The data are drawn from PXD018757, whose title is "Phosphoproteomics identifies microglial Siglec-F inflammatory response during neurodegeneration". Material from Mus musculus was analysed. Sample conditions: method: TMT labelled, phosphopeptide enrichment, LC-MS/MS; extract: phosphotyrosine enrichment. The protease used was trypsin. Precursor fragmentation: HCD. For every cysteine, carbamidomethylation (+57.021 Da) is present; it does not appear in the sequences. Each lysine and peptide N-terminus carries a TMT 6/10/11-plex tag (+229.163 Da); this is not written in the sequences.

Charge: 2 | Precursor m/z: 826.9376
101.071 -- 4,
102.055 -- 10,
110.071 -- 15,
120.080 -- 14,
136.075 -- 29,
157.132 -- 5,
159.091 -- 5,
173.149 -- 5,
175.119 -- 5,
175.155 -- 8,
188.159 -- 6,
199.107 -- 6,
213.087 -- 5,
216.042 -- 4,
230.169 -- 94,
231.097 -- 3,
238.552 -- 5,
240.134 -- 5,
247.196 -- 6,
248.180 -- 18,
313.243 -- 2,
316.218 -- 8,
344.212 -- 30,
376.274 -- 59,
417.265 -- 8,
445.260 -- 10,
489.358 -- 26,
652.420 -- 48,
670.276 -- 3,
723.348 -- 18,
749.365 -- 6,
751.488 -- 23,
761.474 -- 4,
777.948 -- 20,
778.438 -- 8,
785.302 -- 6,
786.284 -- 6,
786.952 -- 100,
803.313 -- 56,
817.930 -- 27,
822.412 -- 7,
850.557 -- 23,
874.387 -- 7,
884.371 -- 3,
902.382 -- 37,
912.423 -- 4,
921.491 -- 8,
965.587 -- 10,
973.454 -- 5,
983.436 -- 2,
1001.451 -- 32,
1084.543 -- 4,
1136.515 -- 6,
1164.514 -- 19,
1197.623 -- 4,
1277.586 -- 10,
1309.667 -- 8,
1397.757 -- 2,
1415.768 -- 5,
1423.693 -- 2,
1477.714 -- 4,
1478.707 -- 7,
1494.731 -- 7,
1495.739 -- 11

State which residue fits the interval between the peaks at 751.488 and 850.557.
The difference is 99.069, which corresponds to valine (V), residue mass 99.068.

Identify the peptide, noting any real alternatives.
* NTY[Phospho]DVVYLK - 0.99

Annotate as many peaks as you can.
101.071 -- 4 [?],
102.055 -- 10 [?],
110.071 -- 15 [?],
120.080 -- 14 [?],
136.075 -- 29 [Imm-Y],
157.132 -- 5 [?],
159.091 -- 5 [?],
173.149 -- 5 [?],
175.119 -- 5 [?],
175.155 -- 8 [?],
188.159 -- 6 [?],
199.107 -- 6 [?],
213.087 -- 5 [?],
216.042 -- 4 [Imm-Y(ph)],
230.169 -- 94 [whole tag],
231.097 -- 3 [?],
238.552 -- 5 [?],
240.134 -- 5 [?],
247.196 -- 6 [?],
248.180 -- 18 [?],
313.243 -- 2 [?],
316.218 -- 8 [a1],
344.212 -- 30 [b1],
376.274 -- 59 [y1],
417.265 -- 8 [a2],
445.260 -- 10 [b2],
489.358 -- 26 [y2],
652.420 -- 48 [y3],
670.276 -- 3 [b3-H2O],
723.348 -- 18 [?],
749.365 -- 6 [?],
751.488 -- 23 [y4],
761.474 -- 4 [?],
777.948 -- 20 [precursor-H3PO4(2+)],
778.438 -- 8 [?],
785.302 -- 6 [b4-H2O],
786.284 -- 6 [b4-NH3],
786.952 -- 100 [?],
803.313 -- 56 [b4],
817.930 -- 27 [precursor-H2O(2+)],
822.412 -- 7 [?],
850.557 -- 23 [y5],
874.387 -- 7 [a5],
884.371 -- 3 [b5-H2O],
902.382 -- 37 [b5],
912.423 -- 4 [?],
921.491 -- 8 [?],
965.587 -- 10 [y6],
973.454 -- 5 [a6],
983.436 -- 2 [b6-H2O],
1001.451 -- 32 [b6],
1084.543 -- 4 [?],
1136.515 -- 6 [a7],
1164.514 -- 19 [b7],
1197.623 -- 4 [?],
1277.586 -- 10 [b8],
1309.667 -- 8 [y8],
1397.757 -- 2 [?],
1415.768 -- 5 [?],
1423.693 -- 2 [?],
1477.714 -- 4 [?],
1478.707 -- 7 [?],
1494.731 -- 7 [?],
1495.739 -- 11 [?]

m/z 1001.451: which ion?
Peak at m/z 1001.451, assigned b6: the first 6 residues (NTYDVV), charge 1+.

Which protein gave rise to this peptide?
Disks large homolog 4 (Dlg4, Q62108), residues 234 to 242; it is shared, with other genes numbering 3.